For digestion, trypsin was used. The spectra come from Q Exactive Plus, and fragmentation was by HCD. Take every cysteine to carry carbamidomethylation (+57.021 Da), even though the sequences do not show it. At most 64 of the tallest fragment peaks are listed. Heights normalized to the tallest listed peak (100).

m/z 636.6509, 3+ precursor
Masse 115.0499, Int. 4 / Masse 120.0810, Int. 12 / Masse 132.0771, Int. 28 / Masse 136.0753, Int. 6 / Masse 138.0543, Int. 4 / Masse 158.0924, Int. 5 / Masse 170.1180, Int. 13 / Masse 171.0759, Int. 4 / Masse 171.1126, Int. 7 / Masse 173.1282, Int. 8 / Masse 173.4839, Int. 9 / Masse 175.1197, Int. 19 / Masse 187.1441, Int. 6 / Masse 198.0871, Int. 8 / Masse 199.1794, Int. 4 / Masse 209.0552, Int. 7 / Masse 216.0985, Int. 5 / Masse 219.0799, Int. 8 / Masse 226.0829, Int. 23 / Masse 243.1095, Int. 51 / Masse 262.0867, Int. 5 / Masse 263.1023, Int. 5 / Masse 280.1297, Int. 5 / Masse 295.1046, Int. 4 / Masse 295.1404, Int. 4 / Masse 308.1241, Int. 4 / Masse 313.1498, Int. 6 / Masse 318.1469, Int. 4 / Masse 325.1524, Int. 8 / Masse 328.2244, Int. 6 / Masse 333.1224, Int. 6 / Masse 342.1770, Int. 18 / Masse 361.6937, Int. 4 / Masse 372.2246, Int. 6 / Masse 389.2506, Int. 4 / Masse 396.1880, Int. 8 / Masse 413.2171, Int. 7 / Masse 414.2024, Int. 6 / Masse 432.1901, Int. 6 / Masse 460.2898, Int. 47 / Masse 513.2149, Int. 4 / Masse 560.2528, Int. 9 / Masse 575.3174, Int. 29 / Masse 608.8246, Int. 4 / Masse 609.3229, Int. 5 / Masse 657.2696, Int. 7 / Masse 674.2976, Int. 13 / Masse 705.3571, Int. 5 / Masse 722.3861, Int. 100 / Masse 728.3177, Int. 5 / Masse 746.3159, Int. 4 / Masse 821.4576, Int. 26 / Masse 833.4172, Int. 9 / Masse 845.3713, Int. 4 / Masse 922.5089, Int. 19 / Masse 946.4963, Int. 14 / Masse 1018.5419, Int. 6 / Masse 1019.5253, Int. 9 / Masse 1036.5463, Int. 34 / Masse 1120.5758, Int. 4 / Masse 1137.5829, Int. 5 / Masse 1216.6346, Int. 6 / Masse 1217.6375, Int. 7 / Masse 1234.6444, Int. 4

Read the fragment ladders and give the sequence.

For the precursor at m/z 636.6509 in charge state 3+, the neutral mass is 1906.931 Da.

The y ladder begins at 19.018 (water plus a proton) and is read from the C-terminus:
y1 175.1197: +156.1019 = R
y(n) 389.2506: +214.1309 = a gap that may be L/I + T (this step gives no order)
y(n) 460.2898: +71.0392 = A
y(n) 575.3174: +115.0276 = D
y(n) 722.3861: +147.0687 = F
y(n) 821.4576: +99.0715 = V
y(n) 922.5089: +101.0513 = T
y(n) 1036.5463: +114.0374 = N
y(n) 1137.5829: +101.0366 = T
y(n) 1234.6444: +97.0615 = P
Taking the last y ion from MH+ leaves 673.29 = a gap of unknown composition

b ions, from the N-terminus, starting at a proton (1.007):
b2 243.1095: +242.1022 = a gap that may be N + Q (this step gives no order)
b3 342.1770: +99.0675 = V
b4 413.2171: +71.0401 = A
b5 560.2528: +147.0357 = M(+15.99)
b6 674.2976: +114.0448 = N

What the steps support is {242.1022}VAM[+15.9949]NPTNTVFDA{214.1309}R; they leave the rest open.

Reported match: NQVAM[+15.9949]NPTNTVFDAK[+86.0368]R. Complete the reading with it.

The gap of 242.1022 is NQ, calculated 242.102.
The gap of 214.1309 is K[+86.0368], calculated 214.132.
Its calculated mass is 1906.921 Da, and the precursor gives 1906.931.

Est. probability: 0.90
Annotated peaks:
- 175.1197: y1
- 389.2506: y2
- 460.2898: y3
- 575.3174: y4
- 722.3861: y5
- 361.6937: y5++
- 821.4576: y6
- 922.5089: y7
- 1036.5463: y8
- 1137.5829: y9
- 1234.6444: y10
- 833.4172: y14++
- 243.1095: b2
- 342.1770: b3
- 413.2171: b4
- 560.2528: b5
- 674.2976: b6
- 158.0924: y1-NH3
- 372.2246: y2-NH3
- 705.3571: y5-NH3
- 1018.5419: y8-H2O
- 1019.5253: y8-NH3
- 1120.5758: y9-NH3
- 1216.6346: y10-H2O
- 1217.6375: y10-NH3
- 608.8246: y10-H2O++
- 609.3229: y10-NH3++
- 226.0829: b2-NH3
- 325.1524: b3-NH3
- 396.1880: b4-NH3
- 657.2696: b6-NH3
- 171.1126: internal VA
- 198.0871: internal TN-H2O
- 216.0985: internal TN
- 219.0799: internal AM[+15.9949]
- 262.0867: internal M[+15.9949]N
- 263.1023: internal FD
- 295.1404: internal NPT-H2O
- 313.1498: internal NPT
- 318.1469: internal VAM[+15.9949]
- 333.1224: internal AM[+15.9949]N
- 414.2024: internal PTNT
- 432.1901: internal VAM[+15.9949]N
- 120.0810: immonium F